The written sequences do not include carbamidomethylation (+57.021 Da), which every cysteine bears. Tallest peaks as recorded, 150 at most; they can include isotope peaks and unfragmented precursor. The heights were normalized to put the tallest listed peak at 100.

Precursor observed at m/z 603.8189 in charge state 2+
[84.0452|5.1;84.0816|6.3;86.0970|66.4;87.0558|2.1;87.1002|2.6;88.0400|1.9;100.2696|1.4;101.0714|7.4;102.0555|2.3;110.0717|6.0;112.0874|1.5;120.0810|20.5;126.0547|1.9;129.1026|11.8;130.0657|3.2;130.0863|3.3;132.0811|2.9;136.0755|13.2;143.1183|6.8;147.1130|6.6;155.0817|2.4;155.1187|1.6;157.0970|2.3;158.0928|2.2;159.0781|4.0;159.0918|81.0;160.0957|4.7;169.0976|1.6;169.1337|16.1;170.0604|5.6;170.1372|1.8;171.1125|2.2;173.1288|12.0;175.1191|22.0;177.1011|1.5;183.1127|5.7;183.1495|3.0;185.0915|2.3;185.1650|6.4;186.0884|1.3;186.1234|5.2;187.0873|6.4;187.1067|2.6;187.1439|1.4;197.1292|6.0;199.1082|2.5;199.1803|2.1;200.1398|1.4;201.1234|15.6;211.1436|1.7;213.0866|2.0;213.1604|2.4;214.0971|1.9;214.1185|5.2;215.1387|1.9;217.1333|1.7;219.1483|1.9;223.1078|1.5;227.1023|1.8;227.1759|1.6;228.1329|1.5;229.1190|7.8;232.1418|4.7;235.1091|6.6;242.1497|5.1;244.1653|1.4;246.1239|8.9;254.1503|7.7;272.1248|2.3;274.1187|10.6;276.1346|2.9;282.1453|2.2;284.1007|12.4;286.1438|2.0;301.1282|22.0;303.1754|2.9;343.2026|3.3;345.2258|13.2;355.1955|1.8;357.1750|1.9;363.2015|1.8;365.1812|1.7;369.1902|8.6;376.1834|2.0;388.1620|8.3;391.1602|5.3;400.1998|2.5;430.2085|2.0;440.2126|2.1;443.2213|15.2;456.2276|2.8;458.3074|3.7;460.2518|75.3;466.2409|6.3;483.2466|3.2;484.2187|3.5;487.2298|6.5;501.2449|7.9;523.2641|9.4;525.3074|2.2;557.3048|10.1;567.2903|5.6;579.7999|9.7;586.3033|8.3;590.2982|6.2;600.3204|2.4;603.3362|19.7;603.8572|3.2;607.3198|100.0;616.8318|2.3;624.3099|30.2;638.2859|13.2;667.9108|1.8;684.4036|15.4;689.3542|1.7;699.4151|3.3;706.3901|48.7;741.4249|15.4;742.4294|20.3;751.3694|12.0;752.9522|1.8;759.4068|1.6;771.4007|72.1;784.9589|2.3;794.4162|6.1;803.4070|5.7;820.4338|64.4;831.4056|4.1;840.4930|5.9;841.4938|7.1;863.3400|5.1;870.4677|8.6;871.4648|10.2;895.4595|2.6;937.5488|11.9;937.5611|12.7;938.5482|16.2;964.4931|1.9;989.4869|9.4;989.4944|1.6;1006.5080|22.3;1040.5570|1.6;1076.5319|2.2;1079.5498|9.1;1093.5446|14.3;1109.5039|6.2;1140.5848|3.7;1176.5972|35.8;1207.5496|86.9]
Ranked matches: {"LSWNVFPSTR": "confident"}
Monoisotopic mass: 1205.6193 Da; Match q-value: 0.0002; Protein match: Protein transport protein SEC23 (SMACR_04008, A0A8S8ZPE0); Protein's organism: Sordaria macrospora; Precursor neutral mass: 1205.623 Da; Order not fixed by the main ion series: S8-T9
Annotated peaks:
ion	m/z
y1 +R	175.1191
y3 +ST	363.2015
y4 +P	460.2518
y5 +F	607.3198
y6 +V	706.3901
y7 +N	820.4338
y8 +W	1006.5080
y9 +S	1093.5446
b2 +LS	201.1234
b4 +WN	501.2449
b5 +V	600.3204
y1-NH3	158.0928
y4-NH3	443.2213
y5-NH3	590.2982
y7-NH3	803.4070
y8-NH3	989.4869
b2-H2O	183.1127
b3-H2O	369.1902
b4-NH3	484.2187
a2	173.1288
int PS-CO	157.0970
int PS	185.0915
int NV-CO	186.1234
int NV	214.1185
int SW-CO	246.1239
int SW	274.1187
int WN	301.1282
int SWN	388.1620
int WNV	400.1998
int SWNV	487.2298
imm(L/I)	86.0970
imm(N)	87.0558
imm(R-NH3)	112.0874
imm(F)	120.0810
imm(W)	159.0918
imm(L/I) 13C	87.1002
imm(W) 13C	160.0957

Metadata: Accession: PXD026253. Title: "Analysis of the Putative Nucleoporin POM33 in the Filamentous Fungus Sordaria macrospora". The analysed material came from Sordaria macrospora. Sample conditions: material: mycelium; medium: biomalt maize medium (BMM), liquid; time: 3 days growth; extract: anti-TagRFP-T pulldown, in-gel tryptic digest. The proteins underwent trypsin digestion. For these measurements the instrument was Q Exactive HF. Multiply charged fragments may be listed at their singly charged m/z, since the data were charge-deconvoluted.